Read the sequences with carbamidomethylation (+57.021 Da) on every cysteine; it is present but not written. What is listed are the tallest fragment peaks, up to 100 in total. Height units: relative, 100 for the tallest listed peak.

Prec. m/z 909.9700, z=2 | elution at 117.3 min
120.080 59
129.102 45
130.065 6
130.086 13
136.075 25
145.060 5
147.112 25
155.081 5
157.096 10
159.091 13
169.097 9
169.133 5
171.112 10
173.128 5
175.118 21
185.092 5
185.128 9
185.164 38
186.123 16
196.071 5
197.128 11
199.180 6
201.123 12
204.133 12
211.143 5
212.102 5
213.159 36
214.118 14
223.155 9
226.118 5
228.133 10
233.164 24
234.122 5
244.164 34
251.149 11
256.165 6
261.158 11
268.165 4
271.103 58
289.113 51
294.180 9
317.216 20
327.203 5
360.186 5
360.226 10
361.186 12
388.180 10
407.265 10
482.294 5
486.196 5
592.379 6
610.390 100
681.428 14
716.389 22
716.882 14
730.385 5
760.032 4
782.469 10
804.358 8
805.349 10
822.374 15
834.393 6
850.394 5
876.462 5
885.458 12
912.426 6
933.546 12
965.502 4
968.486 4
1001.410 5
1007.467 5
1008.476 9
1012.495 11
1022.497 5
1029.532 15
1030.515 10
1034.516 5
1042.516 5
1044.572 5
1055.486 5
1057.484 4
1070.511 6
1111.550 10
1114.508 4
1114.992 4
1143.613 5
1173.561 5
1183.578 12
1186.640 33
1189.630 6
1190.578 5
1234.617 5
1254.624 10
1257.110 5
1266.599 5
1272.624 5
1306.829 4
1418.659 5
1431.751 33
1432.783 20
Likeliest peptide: (+43.01)-TSGVPSGFNFTAPPVLGK
Estimated probability: 99%
PTMs: carbamylation on the N-terminus; Chemical formula: C83H127N21O25; Theoretical neutral mass: 1817.9312 Da; Precursor mass error: -3.2 ppm; Explained intensity: 41%; Cleavages seen: 9 of 17; Protein match: Nuclear pore complex protein Nup214 (NUP214, P35658); Taxon: Homo sapiens; Order taken from the database: S2-G3, P5-F10, P13-V15
Fragment matches:
120.080,imm F
129.102,y1-H2O
130.086,y1-NH3
145.060,b1
147.112,y1
186.123,y2-H2O
204.133,y2
271.103,b3-H2O
289.113,b3
294.180,PPV internal
317.216,y3
360.186,a4
388.180,b4
407.265,PPVL internal
610.390,y6
681.428,y7
716.389,y14 2+
782.469,y8
1431.751,y14

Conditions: Material from Homo sapiens was analysed. Recorded for this sample: run type: fraction series; strain: HEK293; material: cells; dose: 1 mg peptide; fraction: 04. Peptides were generated by digestion with trypsin. Ion dissociation was performed by HCD.